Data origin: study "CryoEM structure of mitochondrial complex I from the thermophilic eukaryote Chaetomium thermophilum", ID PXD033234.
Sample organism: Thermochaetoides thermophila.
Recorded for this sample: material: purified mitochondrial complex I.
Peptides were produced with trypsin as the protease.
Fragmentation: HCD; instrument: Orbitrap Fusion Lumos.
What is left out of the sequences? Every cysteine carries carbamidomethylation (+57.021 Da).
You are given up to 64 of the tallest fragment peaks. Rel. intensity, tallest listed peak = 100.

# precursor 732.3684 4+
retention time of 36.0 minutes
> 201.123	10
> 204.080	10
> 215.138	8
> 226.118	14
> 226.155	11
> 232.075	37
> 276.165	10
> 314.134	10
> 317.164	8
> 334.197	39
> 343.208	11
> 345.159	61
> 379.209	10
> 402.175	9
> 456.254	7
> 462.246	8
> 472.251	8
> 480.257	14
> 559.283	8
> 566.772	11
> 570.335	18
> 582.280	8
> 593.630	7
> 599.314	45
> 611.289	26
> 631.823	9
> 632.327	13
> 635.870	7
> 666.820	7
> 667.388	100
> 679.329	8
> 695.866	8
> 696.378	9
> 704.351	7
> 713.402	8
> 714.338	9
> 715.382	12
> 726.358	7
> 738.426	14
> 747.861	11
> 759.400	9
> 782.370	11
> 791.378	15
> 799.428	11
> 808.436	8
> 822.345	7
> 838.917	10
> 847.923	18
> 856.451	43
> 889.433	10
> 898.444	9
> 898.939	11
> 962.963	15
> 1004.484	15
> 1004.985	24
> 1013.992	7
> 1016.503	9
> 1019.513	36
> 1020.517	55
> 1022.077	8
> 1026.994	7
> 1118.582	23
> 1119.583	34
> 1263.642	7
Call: LGAHTPPDRPMSAYSLTETYAPGAVPAR [0.90]
PTMs: none
Error: +0.1 ppm
Matched intensity: 36%
Bonds covered: 11 of 27
Species: Chaetomium thermophilum
Assignments: int APG 226.12, y7^2 334.20, y3 343.21, b4 379.21, b5-H2O 462.25, b5 480.26, y6 570.34, y7 667.39, y8 738.43, b14^2 747.86, b15-H2O^2 782.37, b15^2 791.38, b16-H2O^2 838.92, b16^2 847.92, b17-H2O^2 889.43, b17^2 898.44, b17^2 iso1 898.94, b18^2 962.96, b19-H2O^2 1004.48, b19-NH3^2 1004.99